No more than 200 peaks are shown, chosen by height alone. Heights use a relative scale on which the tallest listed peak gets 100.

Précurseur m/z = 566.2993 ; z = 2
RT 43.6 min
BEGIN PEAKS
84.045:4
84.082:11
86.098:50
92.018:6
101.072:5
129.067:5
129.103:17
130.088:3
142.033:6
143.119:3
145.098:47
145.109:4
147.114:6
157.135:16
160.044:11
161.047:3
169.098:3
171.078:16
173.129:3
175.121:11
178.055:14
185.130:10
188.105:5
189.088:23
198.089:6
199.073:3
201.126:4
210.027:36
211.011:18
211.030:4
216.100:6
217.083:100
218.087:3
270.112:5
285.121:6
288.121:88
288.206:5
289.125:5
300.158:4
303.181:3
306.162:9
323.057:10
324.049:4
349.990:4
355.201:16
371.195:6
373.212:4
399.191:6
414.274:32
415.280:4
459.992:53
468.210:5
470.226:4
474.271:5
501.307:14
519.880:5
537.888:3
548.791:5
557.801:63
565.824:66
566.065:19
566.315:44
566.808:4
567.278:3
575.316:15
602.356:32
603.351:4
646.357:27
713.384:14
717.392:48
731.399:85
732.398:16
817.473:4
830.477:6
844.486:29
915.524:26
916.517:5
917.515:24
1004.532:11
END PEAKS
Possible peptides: {"TDAIETSPAVK": "firm, 99%"}
Theoretical neutral mass: 1130.5819 Da | Precursor error: +1.9 ppm | Share of listed intensity explained: 47% | Measured neutral mass: 1130.584 Da
Peak identities: 84.045 imm(E-H2O); 84.082 imm(K-NH3); 86.098 imm(L/I); 129.103 y1-H2O+; 130.088 y1-NH3+; 147.114 y1+; 157.135 internal AI-CO; 169.098 internal PA; 185.130 internal AI; 189.088 a2+; 199.073 b2-H2O+; 217.083 b2+; 218.087 b2+ isotope; 270.112 b3-H2O+; 288.121 b3+; 289.125 b3+ isotope; 300.158 internal DAI; 355.201 internal SPAV; 414.274 y4+; 415.280 y4+ isotope; 501.307 y5+; 602.356 y6+; 713.384 y7-H2O+; 731.399 y7+; 732.398 y7+ isotope; 844.486 y8+; 915.524 y9+
Probably mixed in: QSSIAATGEIR [z=2] - 175.121 y1+; 216.100 b2+; 288.206 y2+; 474.271 y4+; 575.316 y5+; 646.357 y6+; 717.392 y7+; 830.477 y8+; 917.515 y9+

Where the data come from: Proteins were digested with trypsin. The measurements were made on Q Exactive.